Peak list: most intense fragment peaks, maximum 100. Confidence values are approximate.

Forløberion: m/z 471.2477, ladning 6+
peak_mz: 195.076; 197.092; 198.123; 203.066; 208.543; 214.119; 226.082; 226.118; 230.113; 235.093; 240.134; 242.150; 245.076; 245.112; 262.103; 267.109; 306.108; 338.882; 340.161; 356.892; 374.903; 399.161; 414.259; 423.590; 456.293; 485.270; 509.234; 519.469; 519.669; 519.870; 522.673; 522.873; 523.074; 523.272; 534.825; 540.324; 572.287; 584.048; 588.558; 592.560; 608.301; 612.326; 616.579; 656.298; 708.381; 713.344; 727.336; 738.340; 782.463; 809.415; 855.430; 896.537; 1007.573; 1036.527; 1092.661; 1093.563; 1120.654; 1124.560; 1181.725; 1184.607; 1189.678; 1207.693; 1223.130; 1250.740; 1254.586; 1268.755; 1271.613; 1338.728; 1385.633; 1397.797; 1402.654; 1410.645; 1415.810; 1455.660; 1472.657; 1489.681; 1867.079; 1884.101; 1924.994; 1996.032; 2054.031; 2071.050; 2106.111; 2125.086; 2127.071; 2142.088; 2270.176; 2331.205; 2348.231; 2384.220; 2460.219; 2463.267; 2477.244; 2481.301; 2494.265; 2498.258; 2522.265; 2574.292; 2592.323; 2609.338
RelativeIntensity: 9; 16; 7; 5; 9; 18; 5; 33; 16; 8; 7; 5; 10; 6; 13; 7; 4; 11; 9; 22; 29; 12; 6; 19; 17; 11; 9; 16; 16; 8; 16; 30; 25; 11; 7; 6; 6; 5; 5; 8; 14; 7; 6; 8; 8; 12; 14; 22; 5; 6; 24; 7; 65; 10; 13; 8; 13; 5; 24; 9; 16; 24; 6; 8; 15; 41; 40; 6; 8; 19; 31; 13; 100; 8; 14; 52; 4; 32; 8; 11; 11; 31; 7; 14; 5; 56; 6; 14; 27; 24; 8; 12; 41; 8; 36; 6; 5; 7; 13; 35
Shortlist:
1) VNPQNKAARLQISMC(+57.02)QKKAKEHNE (confident, 99%)
Bonds covered: 13 of 23 | Species: Homo sapiens
Assignments:
* 197.092 = b2-NH3
* 214.119 = b2
* 245.076 = y2-NH3
* 262.103 = y2
* 340.161 = NPQ internal
* 399.161 = y3
* 456.293 = QKKA internal
* 656.298 = y5
* 727.336 = y6
* 855.430 = y7
* 1254.586 = y10-NH3
* 1271.613 = y10
* 1385.633 = y11-NH3
* 1402.654 = y11
* 1472.657 = y12-NH3
* 1489.681 = y12
* 2054.031 = y17-NH3
* 2071.050 = y17
* 2142.088 = y18
* 2270.176 = y19
* 2384.220 = y20
* 2494.265 = y21-H2O
* 2592.323 = y22-NH3
* 2609.338 = y22

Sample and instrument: Sampled organism(s): Homo sapiens. Experimental condition: strain: HEK 293T cells (expression host); material: purified recombinant Sgk3 protein; extract: GluC digest. Protein cleavage by Glu-C. The mass spectrometer used for acquisition was Q Exactive. These are deconvoluted peaks, so an ion of higher charge, the precursor included, can appear at its 1+ m/z.